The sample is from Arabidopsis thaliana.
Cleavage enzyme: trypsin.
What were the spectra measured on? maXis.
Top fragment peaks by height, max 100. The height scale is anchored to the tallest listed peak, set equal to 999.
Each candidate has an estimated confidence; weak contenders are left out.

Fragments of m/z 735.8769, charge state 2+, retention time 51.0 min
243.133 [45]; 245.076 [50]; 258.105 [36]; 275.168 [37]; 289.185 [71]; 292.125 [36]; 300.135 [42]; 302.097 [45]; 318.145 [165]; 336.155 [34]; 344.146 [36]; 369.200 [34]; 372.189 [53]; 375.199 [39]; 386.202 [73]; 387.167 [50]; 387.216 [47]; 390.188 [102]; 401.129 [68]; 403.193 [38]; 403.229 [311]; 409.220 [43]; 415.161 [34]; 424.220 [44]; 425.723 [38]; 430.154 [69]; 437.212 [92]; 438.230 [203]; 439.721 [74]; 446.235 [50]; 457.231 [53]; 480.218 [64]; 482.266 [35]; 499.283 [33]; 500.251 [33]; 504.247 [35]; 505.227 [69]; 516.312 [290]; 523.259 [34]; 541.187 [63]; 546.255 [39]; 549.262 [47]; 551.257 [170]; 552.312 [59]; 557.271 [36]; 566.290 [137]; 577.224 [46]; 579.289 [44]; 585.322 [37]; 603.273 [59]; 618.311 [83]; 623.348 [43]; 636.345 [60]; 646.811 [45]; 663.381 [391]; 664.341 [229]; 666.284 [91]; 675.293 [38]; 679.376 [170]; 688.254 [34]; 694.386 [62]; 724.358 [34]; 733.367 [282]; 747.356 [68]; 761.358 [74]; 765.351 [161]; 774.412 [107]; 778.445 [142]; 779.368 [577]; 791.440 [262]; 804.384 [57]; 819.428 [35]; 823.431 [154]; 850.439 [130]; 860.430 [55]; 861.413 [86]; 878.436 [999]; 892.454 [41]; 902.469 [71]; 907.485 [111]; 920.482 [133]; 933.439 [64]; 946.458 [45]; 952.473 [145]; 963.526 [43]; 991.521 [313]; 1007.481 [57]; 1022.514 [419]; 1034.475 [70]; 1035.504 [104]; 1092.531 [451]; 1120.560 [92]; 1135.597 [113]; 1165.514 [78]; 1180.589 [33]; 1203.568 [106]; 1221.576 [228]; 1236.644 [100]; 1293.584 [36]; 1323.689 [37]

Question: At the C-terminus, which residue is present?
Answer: Residue: lysine (K).

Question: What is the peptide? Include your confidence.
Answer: FSTIDEVLQYQK
Certainty: secure
Also possible: -

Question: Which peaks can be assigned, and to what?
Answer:
275.168,y2+
318.145,b3-H2O+
336.155,b3+
438.230,y3+
546.255,b5-H2O+
549.262,y4-NH3+
566.290,y4+
675.293,b6-H2O+
679.376,y5+
778.445,y6+
907.485,y7+
1022.514,y8+
1135.597,y9+
1236.644,y10+
1323.689,y11+

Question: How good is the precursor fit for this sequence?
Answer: Calculated m/z 735.8774 implies an error of -0.7 ppm.

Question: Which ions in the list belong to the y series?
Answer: y2, y3, y4, y5, y6, y7, y8, y9, y10 and y11.